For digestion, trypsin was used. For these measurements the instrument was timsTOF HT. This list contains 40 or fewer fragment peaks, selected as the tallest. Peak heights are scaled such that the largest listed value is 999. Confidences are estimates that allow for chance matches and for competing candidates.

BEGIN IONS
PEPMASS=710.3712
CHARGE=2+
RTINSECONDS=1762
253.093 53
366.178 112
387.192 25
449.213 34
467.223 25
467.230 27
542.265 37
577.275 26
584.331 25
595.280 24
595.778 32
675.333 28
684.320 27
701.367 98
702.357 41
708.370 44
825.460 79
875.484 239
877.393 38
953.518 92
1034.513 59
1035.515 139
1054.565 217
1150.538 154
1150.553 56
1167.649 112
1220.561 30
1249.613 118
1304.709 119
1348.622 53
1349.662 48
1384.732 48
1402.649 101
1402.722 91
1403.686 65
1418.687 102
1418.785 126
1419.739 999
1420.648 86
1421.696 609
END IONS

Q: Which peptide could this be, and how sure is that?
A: DHLTQLGLTEHR, confident

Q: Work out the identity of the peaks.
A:
m/z 253.09: b2
m/z 366.18: b3
m/z 449.21: b4-H2O
m/z 467.22: b4
m/z 542.27: y4
m/z 577.28: b5-H2O
m/z 584.33: y10²⁺
m/z 595.28: b5
m/z 701.37: p-H2O²⁺
m/z 708.37: b6
m/z 825.46: y7
m/z 953.52: y8
m/z 1054.57: y9
m/z 1167.65: y10
m/z 1304.71: y11
m/z 1419.74: p